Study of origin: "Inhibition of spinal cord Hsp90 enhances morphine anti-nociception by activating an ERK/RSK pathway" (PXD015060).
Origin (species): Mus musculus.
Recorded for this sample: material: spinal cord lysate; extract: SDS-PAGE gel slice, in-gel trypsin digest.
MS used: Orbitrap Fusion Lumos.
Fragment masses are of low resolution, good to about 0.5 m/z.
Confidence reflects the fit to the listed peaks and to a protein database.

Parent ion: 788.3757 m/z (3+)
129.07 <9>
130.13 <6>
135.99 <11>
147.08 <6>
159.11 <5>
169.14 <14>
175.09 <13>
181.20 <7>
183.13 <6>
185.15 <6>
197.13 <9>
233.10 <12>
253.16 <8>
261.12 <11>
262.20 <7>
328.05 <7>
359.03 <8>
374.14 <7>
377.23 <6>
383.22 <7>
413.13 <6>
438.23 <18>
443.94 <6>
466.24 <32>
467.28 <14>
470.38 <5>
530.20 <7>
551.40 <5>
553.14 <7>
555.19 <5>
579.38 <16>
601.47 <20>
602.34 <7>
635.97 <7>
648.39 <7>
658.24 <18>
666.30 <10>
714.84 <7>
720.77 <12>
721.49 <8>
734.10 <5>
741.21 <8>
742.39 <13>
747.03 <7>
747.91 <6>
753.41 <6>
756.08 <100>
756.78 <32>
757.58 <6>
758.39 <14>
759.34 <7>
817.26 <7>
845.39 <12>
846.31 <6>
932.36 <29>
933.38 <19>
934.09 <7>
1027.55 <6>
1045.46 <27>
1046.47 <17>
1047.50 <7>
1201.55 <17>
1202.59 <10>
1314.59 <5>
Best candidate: no peptide assigned
Precursor neutral mass: 2362.105 Da